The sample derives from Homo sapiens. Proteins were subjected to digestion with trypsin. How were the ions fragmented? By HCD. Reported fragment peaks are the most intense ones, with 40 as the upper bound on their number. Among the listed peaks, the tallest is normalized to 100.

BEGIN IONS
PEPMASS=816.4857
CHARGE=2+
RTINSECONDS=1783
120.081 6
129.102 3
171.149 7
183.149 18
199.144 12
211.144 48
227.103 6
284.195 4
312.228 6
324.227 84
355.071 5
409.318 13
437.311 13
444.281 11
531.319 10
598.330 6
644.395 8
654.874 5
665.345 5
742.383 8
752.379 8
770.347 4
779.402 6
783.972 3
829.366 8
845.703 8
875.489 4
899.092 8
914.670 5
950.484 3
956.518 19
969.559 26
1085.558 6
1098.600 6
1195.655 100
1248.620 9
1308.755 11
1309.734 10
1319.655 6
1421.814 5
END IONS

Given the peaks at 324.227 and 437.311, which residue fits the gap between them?
The gap amounts to 113.084; the matching residue is leucine or isoleucine (L/I) at residue mass 113.084.

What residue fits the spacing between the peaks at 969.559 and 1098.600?
gap=129.041; residue=glutamine (Q) with deamidation; residue mass=129.043

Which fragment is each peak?
444.28 y4+
644.40 y6+ +LS
969.56 y9+ +PEV
1098.60 y10+ +Q[Deamidated]
1195.66 y11+ +P
598.33 y11++
654.87 y12++ +L
1421.81 y13+ +L
211.14 b2+ +PL
324.23 b3+ +L
437.31 b4+ +L
129.10 y1-H2O+
183.15 a2+
409.32 a4+
227.10 internal PQ[Deamidated]
665.35 internal PQ[Deamidated]PEVL

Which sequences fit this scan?
#1 PLLLPQ[Deamidated]PEVLSPTVK (0.99)

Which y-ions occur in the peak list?
y4, y6, y9, y10, y11, y12 and y13.

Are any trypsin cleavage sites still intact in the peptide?
None.

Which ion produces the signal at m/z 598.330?
For m/z 598.330, the assignment is y11++: the last 11 residues (PQPEVLSPTVK), charge 2+.